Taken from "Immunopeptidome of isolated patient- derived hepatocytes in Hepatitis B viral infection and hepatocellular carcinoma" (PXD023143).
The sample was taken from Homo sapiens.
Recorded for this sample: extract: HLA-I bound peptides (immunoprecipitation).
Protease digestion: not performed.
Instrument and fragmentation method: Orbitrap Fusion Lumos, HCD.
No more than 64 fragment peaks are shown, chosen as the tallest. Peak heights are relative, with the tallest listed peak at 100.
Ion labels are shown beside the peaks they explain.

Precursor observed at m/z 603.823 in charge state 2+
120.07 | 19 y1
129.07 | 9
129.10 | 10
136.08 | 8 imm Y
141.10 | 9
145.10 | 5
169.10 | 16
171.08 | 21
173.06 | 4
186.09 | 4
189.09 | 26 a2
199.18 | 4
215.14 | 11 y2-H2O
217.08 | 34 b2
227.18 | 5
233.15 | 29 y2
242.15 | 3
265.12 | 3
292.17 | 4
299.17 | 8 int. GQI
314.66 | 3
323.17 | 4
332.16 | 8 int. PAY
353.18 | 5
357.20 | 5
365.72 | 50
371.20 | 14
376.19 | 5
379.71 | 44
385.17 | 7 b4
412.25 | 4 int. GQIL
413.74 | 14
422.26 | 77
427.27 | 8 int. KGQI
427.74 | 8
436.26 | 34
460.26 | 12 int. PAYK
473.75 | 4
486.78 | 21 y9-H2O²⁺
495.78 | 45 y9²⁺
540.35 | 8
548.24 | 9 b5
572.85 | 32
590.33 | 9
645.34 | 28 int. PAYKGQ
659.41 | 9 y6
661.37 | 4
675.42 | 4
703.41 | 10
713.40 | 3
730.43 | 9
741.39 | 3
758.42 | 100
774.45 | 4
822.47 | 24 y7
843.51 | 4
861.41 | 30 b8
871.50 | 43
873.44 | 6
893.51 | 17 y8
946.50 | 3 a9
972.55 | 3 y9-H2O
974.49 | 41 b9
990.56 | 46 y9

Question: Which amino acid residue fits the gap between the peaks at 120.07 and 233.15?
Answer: Here the gap is 113.08, a match for leucine or isoleucine (L/I) with its residue mass of 113.08.

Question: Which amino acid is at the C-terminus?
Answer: Threonine, written T.

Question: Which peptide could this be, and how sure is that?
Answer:
* TDPAYKGQILT	secure, 99%